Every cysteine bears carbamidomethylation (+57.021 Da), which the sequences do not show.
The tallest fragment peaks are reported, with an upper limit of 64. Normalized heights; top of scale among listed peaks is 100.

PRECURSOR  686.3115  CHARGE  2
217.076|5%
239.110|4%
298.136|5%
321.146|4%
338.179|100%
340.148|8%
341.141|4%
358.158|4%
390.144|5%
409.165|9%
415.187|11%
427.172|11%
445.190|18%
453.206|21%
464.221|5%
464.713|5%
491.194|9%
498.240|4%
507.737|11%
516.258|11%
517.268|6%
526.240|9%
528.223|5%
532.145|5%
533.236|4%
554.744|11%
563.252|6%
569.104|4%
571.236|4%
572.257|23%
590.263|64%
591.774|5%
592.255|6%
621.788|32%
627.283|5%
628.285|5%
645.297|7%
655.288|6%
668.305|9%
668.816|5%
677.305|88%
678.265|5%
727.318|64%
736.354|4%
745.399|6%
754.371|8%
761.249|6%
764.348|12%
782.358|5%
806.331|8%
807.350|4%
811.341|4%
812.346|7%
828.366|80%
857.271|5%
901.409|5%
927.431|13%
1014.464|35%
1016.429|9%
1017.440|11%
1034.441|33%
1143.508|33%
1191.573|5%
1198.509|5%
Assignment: EVESVTHHDYR
ID confidence: secure
Lower-ranked matches: nothing close
Mods: none; Chemical formula: C58H86N18O21; Monoisotopic mass: 1370.6215 Da; Precursor mass error: -9.5 ppm; Share of listed intensity explained: 79%; Termini: one end was not made by the enzyme; Residues the ladder does not order: Y10-R11
Annotated peaks: 239.110: internal TH, 338.179: y2, 340.148: b3-18, 358.158: b3, 427.172: b4-18, 445.190: b4, 453.206: y3, 464.221: y7^2, 491.194: internal THHD, 507.737: y8^2, 526.240: b5-18, 563.252: y9-18^2, 572.257: y9^2, 590.263: y4, 621.788: y10^2, 627.283: b6-18, 645.297: b6, 677.305: precursor-18^2, 727.318: y5, 764.348: b7-18, 782.358: b7, 811.341: y6-17, 828.366: y6, 901.409: b8-18, 927.431: y7, 1014.464: y8, 1016.429: b9-18, 1017.440: b9-18 isotope, 1034.441: b9, 1143.508: y9

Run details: Recorded for this sample: organism: Macaca fascicularis; material: sperm. Enzyme: trypsin. Mass spectrometer used: timsTOF Pro.